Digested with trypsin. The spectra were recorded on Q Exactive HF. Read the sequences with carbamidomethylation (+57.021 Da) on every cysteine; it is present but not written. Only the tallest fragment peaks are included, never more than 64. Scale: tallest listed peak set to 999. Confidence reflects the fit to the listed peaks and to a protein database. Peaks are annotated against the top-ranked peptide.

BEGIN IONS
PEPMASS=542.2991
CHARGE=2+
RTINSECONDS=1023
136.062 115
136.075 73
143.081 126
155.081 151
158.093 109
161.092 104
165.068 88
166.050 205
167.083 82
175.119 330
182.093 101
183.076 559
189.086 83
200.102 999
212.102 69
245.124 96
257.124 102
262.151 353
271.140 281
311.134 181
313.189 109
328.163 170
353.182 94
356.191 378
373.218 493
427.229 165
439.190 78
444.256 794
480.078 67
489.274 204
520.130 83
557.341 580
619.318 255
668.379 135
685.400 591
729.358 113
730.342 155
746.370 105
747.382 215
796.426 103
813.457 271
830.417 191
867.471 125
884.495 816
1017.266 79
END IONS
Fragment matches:
ion	m/z
y1	175.119
y3	373.218
y4	444.256
y5	557.341
y6	685.400
y7	813.457
y8	884.495
b2	200.102
b3	271.140
y1-NH3	158.093
y3-NH3	356.191
y4-NH3	427.229
y6-NH3	668.379
y7-NH3	796.426
y8-NH3	867.471
b2-H2O	182.093
b2-NH3	183.076
int. QQ	257.124
int. QIA	313.189
int. QAQ	328.163
Leading candidate: AQAQQIAPTR
Estimated probability: 99%
PTMs: none; Calculated mass: 1082.5833 Da; Intensity explained: 68%; Bonds covered: 7 of 9; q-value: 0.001; Protein: Ice nucleation protein (PROFUN_00189, A0A2P6P0Y4); Protein positions: 642-651; Species: Planoprotostelium fungivorum; Precursor neutral mass: 1082.584 Da; Specificity: one end was not made by the enzyme; Order taken from the database: A1-Q2, P8-T9